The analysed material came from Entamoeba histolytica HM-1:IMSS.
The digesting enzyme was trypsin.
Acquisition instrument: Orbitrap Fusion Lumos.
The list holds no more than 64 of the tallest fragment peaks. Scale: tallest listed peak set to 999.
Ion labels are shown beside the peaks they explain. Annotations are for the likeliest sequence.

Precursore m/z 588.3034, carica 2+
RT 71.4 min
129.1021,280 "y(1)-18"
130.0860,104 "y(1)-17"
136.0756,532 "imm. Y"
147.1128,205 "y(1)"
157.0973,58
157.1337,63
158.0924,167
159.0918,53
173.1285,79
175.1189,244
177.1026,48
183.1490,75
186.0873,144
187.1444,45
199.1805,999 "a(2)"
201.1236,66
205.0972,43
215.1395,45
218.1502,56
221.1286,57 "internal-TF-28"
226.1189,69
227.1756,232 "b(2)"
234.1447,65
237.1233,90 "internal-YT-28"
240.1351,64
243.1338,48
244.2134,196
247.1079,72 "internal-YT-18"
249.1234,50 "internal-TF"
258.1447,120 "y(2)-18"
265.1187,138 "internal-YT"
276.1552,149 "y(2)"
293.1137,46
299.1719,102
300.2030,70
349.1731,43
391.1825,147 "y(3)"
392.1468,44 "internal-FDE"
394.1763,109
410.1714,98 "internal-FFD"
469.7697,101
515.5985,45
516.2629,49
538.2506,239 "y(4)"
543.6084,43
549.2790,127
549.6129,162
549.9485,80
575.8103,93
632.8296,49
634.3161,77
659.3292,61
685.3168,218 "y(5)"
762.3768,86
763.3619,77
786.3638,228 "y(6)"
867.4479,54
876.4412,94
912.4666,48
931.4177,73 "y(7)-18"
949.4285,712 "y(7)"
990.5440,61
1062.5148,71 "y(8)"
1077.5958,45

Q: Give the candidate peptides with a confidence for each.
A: LIYTFFDEK
How sure: 99%

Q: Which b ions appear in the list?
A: b2.

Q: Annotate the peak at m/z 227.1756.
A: The annotation at m/z 227.1756 is b(2), which stands for the first 2 residues (LI), charge 1+.